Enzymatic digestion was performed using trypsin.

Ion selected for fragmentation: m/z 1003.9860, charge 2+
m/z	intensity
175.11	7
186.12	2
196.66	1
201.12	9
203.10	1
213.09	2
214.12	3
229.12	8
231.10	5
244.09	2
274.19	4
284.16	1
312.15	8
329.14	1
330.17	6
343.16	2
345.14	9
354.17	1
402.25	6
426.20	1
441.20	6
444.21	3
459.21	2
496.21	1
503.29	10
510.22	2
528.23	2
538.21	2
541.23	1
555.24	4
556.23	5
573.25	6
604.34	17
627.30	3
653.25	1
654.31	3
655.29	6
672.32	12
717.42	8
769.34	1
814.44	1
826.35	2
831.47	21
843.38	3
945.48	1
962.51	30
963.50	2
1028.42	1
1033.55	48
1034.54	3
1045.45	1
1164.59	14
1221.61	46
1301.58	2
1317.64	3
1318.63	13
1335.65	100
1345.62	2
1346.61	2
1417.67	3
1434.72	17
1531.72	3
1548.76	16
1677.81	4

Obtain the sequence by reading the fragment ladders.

The precursor m/z of 1003.9860 at charge 2+ translates to a neutral mass of 2005.957 Da.

y-ion series, C-terminus onward, starting at 19.018 (water plus a proton):
y2 274.19: +255.17 = tentatively R + V, order unknown
y3 402.25: +128.06 = Q
y4 503.29: +101.04 = T
y5 604.34: +101.05 = T
y6 717.42: +113.08 = L/I
y7 831.47: +114.05 = N
y8 962.51: +131.04 = M
y9 1033.55: +71.04 = A
y10 1164.59: +131.04 = M
y11 1221.61: +57.02 = G
y12 1335.65: +114.04 = N
y13 1434.72: +99.07 = V
y14 1548.76: +114.04 = N
y15 1677.81: +129.05 = E
Remaining mass between the last y ion and MH+: 329.15 = residues left unassigned

From the N-terminus, the b series, with one proton (1.007) as its origin:
b2 229.12: +228.11 = tentatively D + L/I, or E + V, or M + P, order unknown
b3 330.17: +101.05 = T
b4 459.21: +129.04 = E
b5 573.25: +114.04 = N
b6 672.32: +99.07 = V
b8 843.38: +171.06 = tentatively G + N, order unknown
b10 1045.45: +202.07 = tentatively A + M, or D + S, order unknown

Reading, N- to C-terminus: [228.11]TENVNGMAMNLTTQ[255.17] (unresolved stretches are given as masses). Each L may be isoleucine.

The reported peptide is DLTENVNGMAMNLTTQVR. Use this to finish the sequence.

Gap 228.11 -> DL (228.111)
Gap 255.17 -> VR (255.170)
Its calculated mass is 2005.956 Da, and the precursor gives 2005.957.

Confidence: almost certain
Explained peaks: int(NV-CO) = 186.12, a2 = 201.12, int(TT) = 203.10, int(TE-H2O) = 213.09, int(NV) = 214.12, b2 = 229.12, int(TE) = 231.10, int(EN) = 244.09, y2 = 274.19, b3-H2O = 312.15, b3 = 330.17, int(ENV) = 343.16, int(TEN) = 345.14, y3 = 402.25, b4-H2O = 441.20, int(TENV) = 444.21, b4 = 459.21, y4 = 503.29, b5-H2O = 555.24, b5-NH3 = 556.23, b5 = 573.25, y5 = 604.34, b6-H2O = 654.31, b6-NH3 = 655.29, b6 = 672.32, y6 = 717.42, b7-NH3 = 769.34, y7-NH3 = 814.44, b8-NH3 = 826.35, y7 = 831.47, b8 = 843.38, y8-NH3 = 945.48, y8 = 962.51, y9 = 1033.55, b10 = 1045.45, y10 = 1164.59, y11 = 1221.61, y12-H2O = 1317.64, y12-NH3 = 1318.63, y12 = 1335.65, y13 = 1434.72, y14-NH3 = 1531.72, y14 = 1548.76, y15 = 1677.81